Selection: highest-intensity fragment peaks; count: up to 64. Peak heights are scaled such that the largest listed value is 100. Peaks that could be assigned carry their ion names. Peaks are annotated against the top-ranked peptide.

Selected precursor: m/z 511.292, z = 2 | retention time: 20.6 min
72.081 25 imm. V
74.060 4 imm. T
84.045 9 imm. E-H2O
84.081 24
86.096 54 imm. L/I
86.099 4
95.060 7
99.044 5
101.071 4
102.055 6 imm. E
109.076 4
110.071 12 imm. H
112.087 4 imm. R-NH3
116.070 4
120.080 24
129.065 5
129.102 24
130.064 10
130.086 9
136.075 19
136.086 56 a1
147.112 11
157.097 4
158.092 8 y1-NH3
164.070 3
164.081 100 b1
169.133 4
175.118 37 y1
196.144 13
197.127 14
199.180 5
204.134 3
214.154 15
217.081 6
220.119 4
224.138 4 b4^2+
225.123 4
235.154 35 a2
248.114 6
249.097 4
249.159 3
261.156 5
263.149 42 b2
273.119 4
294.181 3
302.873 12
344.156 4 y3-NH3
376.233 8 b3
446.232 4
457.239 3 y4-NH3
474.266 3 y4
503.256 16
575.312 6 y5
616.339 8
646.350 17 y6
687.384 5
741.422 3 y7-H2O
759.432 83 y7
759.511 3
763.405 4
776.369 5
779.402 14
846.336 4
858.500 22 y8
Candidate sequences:
- [+26.0157]-HVLATLGER - 85%
Modified residues: an acetaldehyde adduct on the N-terminus | Calculated monoisotopic mass: 1020.5716 Da | Intensity explained: 62% | Bond coverage: 6 of 8 | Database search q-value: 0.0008 | Protein: Myosin light chain 3 (Myl3, P09542) | Protein's organism: Mus musculus | Precursor neutral mass: 1020.569 Da | Stretches of unproven order: L6-E8

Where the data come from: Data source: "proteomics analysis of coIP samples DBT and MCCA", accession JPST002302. Origin (species): Mus musculus. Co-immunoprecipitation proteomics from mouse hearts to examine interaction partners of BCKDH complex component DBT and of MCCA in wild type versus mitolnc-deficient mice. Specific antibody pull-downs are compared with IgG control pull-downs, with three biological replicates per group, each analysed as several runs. The sample: genotype: wild type; treatment: anti-DBT antibody pull-down. The digesting enzyme was trypsin. Instrument: Q Exactive (fragmentation by HCD).